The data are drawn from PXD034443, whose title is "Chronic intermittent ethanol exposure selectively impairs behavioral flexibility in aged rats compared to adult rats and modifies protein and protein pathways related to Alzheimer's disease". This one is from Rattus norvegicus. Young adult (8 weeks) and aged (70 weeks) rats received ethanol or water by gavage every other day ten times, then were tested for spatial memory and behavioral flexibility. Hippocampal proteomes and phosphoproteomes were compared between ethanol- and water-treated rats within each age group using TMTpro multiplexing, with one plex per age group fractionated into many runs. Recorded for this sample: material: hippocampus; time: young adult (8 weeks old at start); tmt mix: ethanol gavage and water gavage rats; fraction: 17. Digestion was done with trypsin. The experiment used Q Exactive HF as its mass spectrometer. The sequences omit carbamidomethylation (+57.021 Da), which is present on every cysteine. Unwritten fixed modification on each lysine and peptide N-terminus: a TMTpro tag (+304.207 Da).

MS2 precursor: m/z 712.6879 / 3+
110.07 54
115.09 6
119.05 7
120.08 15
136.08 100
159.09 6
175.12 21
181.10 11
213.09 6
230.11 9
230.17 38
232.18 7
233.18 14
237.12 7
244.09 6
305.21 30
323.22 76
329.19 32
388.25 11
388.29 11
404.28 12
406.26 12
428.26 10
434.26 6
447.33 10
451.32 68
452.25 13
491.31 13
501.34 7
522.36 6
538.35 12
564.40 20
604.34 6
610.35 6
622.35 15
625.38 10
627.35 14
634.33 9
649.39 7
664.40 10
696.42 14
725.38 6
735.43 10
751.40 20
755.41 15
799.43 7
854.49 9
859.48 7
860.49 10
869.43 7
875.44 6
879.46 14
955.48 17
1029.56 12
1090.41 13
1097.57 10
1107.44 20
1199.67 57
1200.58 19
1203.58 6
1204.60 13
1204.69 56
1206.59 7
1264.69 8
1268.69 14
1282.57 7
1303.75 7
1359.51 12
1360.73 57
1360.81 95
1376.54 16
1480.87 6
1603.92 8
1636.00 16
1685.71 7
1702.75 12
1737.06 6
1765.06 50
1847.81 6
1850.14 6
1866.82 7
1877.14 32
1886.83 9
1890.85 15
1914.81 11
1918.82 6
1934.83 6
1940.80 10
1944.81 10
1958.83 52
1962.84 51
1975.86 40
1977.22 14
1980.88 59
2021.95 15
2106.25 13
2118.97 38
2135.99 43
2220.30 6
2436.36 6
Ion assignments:
y1+	175.12
y3+	329.19
y6+	627.35
y7+	755.41
y8+	854.49
y11+	1097.57
b1+	404.28
b2+	491.31
b3+	622.35
b4+	751.40
b5+	879.46
b9+	1282.57
b3-H2O+	604.34
tag ion	305.21
Sequence: VSMEQCGGEVQGQIPGR (90%)
Molecular formula: C81[13C]7H147N25[15N]2O30S2 | Error: -0.3 ppm | Intensity explained: 12%